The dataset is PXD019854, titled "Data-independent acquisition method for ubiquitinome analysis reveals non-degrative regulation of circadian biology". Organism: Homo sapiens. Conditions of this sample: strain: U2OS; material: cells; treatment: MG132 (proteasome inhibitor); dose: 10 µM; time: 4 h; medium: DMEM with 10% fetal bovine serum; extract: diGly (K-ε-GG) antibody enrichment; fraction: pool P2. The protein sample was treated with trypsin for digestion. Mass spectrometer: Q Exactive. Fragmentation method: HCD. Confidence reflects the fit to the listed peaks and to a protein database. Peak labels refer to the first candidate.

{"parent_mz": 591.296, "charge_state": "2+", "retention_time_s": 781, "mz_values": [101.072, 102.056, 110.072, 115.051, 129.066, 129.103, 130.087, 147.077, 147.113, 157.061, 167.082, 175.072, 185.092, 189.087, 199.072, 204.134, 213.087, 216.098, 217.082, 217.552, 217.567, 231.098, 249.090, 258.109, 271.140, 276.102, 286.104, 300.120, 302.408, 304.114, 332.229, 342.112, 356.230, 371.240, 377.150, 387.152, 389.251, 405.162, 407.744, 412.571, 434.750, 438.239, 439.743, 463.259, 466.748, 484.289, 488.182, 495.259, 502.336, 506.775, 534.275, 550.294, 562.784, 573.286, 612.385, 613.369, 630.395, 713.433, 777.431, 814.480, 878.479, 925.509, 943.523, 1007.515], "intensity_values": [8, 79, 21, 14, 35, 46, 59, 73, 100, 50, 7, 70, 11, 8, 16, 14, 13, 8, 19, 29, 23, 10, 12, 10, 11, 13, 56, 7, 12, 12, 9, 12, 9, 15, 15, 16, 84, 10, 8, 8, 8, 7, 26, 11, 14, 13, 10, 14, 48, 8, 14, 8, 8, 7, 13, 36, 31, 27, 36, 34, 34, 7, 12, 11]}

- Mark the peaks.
  147.113 -> y1, 389.251 -> y2, 102.056 -> E immonium, 147.077 -> a2, 175.072 -> b2, 130.087 -> y1-NH3, 286.104 -> b3-H2O, 157.061 -> b2-H2O, 502.336 -> y3, 129.103 -> y1-H2O, 613.369 -> y4-NH3, 777.431 -> y5, 878.479 -> y6, 814.480 -> y6-CH4SO, 630.395 -> y4, 713.433 -> y5-CH4SO, 439.743 -> y6++, 217.082 -> int(SE), 199.072 -> int(SE-H2O), 387.152 -> b4-H2O, 377.150 -> int(TM(ox)Q), 371.240 -> y2-H2O, 495.259 -> y7-H2O++, 484.289 -> int(QLK(gg)), 612.385 -> y4-H2O, 213.087 -> int(ET-H2O), 276.102 -> int(M(ox)Q), 943.523 -> y7-CH4SO, 304.114 -> b3, 249.090 -> int(TM(ox)), 1007.515 -> y7, 405.162 -> b4, 231.098 -> int(ET), 356.230 -> int(LK(gg)), 101.072 -> Q immonium, 407.744 -> y6-CH4SO++, 189.087 -> int(SE-CO)

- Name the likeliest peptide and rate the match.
  1) SSETM(ox)QLK(gg)K: confident, 99%

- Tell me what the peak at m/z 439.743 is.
  m/z 439.743: y6++, the last 6 residues (TMQLKK), charge 2+.

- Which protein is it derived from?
  Y+L amino acid transporter 2 (SLC7A6, Q92536), residues 35 to 43.

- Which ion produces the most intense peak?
  Identity of m/z 147.113: y1 - the last residue (K), charge 1+.

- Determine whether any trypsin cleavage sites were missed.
  None present.